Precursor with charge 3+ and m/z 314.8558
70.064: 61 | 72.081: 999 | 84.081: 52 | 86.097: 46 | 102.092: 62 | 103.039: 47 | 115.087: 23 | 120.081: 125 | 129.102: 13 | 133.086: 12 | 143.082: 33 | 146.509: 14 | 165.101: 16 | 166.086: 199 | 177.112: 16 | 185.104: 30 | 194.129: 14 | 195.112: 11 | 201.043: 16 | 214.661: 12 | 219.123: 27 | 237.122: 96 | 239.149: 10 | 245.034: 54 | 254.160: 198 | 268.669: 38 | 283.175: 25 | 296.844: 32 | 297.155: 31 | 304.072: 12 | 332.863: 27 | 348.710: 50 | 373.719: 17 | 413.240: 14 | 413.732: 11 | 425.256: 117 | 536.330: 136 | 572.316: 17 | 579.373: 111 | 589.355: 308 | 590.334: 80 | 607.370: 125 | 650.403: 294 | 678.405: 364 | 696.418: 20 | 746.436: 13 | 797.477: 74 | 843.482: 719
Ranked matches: {"VPRPGKAAF": 0.99}
Chemical formula: C44H71N13O10
Calculated monoisotopic mass: 941.5447 Da
Precursor mass error: +0.9 ppm
Intensity explained: 60%
Organism: Homo sapiens
Fragment annotation: 166.09 y1 | 237.12 y2 | 590.33 y6 | 746.44 y7 | 373.72 y7++ | 843.48 y8 | 254.16 b5++ | 413.73 y8-NH3++ | 115.09 internal AA-CO | 143.08 internal AA | 283.18 internal PGK | 536.33 internal PRPGK | 607.37 internal PRPGKA | 70.06 immonium P | 72.08 immonium V | 84.08 immonium K-NH3 | 120.08 immonium F

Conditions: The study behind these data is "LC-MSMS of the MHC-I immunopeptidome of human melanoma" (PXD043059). Sample organism: Homo sapiens. Sample conditions: extract: MHC class I immunoprecipitated peptides. The analysis was done without digesting the sample with a protease. Mass spectrometer used: orbitrap.